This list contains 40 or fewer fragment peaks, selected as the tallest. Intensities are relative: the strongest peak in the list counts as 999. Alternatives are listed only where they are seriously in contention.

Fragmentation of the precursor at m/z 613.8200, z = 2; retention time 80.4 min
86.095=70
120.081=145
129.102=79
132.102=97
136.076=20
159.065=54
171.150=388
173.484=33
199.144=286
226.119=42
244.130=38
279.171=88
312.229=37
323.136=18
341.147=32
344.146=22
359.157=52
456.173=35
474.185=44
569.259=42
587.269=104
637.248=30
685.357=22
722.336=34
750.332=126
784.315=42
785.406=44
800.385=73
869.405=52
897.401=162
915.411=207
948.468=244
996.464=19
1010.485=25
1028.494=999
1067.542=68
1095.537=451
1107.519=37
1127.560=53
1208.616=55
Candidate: VVLDDKDYFL [0.99]
Molecular formula: C58H87N11O18
Calculated monoisotopic mass: 1225.6231 Da
Share of listed intensity explained: 81%
Precursor neutral mass: 1225.625 Da
Residues the ladder does not order: K6-D7
Marked peaks: 86.10 (immonium L/I), 120.08 (immonium F), 132.10 (y1), 136.08 (immonium Y), 171.15 (a2), 199.14 (b2), 244.13 (DK internal), 279.17 (y2), 312.23 (b3), 344.15 (LDD internal), 359.16 (DDK internal), 474.19 (DDKD internal), 685.36 (y5), 785.41 (b7), 800.39 (y6), 897.40 (y7-H2O), 915.41 (y7), 948.47 (b8), 1010.49 (y8-H2O), 1028.49 (y8), 1067.54 (a9), 1095.54 (b9), 1127.56 (y9)

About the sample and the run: The sample analysed here came from Homo sapiens. The study characterises the HLA class I immunopeptidome of an Ewing sarcoma cell line expressing HLA-A*02:01 to find presented epitopes of the tumour-associated antigen LOXHD1. Cells were analysed before and after interferon gamma exposure, and the eluted peptides were fractionated into pools before LC-MS. Sample conditions: run type: fraction series; strain: SK-N-MC expressing HLA-A*02:01; material: cells; health: Ewing sarcoma; treatment: untreated; extract: HLA class I peptides (bb7.2 immunoprecipitation); fraction: 8. Which protease was used? None; the peptides were measured undigested. The mass spectrometer used for acquisition was Orbitrap Fusion.